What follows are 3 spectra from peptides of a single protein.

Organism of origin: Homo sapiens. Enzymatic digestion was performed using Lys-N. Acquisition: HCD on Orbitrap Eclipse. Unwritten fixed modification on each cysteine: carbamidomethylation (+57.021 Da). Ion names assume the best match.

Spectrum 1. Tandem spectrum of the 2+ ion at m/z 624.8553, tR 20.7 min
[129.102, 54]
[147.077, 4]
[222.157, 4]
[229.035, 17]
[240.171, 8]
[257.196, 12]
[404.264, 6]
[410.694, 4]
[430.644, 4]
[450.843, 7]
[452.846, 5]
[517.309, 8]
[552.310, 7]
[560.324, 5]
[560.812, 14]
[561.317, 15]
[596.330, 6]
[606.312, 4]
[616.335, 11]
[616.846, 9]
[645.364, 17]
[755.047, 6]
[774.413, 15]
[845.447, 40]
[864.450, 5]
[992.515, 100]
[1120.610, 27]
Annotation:
147.08  y(1)+
240.17  b(2)-NH3+
257.20  b(2)+
404.26  b(3)+
517.31  y(4)+
560.81  y(9)++
561.32  y(9)++ isotope
616.34  precursor-NH3++
645.36  y(5)+
774.41  y(6)+
845.45  y(7)+
992.52  y(8)+
1120.61  y(9)+
Peptide call: KKFAEQTLRQ, probability 0.99

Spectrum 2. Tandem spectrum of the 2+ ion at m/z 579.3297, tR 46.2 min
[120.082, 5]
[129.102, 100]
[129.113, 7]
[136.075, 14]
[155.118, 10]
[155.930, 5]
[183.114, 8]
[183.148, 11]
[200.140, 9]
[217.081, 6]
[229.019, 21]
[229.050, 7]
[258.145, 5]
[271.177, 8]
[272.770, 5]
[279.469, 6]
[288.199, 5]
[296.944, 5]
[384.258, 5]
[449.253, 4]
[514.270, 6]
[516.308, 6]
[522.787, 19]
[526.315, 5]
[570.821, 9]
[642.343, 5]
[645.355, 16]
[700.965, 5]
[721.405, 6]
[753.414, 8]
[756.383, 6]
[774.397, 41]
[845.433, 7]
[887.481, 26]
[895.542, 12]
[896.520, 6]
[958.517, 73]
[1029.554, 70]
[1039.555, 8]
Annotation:
129.11  imm(R)
183.11  b(2)-NH3+
200.14  b(2)+
271.18  b(3)+
288.20  y(2)+
384.26  b(4)+
516.31  y(4)+
642.34  b(6)+
645.36  y(5)+
756.38  y(6)-H2O+
774.40  y(6)+
887.48  y(7)+
958.52  y(8)+
1029.55  y(9)+
Peptide call: KAALEEVERL, probability 0.99

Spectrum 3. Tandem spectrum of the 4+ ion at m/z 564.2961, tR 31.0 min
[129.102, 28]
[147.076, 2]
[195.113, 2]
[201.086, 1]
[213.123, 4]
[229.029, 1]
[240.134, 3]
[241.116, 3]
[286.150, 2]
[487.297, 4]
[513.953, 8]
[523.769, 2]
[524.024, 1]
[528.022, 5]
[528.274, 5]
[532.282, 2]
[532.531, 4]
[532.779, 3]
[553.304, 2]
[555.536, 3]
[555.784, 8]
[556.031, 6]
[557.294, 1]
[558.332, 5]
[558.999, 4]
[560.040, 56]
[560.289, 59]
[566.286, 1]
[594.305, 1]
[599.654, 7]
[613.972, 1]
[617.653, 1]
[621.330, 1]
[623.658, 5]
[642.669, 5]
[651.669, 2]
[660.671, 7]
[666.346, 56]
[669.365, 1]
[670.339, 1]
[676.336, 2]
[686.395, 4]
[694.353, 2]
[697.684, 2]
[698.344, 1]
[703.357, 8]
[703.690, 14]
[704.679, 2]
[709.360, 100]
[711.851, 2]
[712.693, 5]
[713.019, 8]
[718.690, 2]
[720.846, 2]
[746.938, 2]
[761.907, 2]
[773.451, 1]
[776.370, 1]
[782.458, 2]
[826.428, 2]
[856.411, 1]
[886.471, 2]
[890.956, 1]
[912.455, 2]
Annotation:
147.08  y(1)+
201.09  internal EA
240.13  b(2)-H2O+
241.12  b(2)-NH3+
286.15  y(2)-NH3+
487.30  y(4)+
513.95  y(14)+++
558.33  y(5)+
560.04  precursor-NH3++++
560.29  precursor-NH3++++ isotope
566.29  b(15)+++
599.65  y(16)+++
621.33  y(11)++
642.67  y(17)+++
666.35  y(18)+++
669.37  y(6)-NH3+
676.34  b(12)-NH3++
686.40  y(6)+
709.36  y(19)+++
711.85  b(13)-NH3++
761.91  y(14)-NH3++
776.37  b(14)-NH3++
826.43  y(15)-NH3++
886.47  y(8)+
Peptide call: KEAEQEAARRAQAEQAALRQ, probability 0.99

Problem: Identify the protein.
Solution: Plectin (PLEC, Q15149).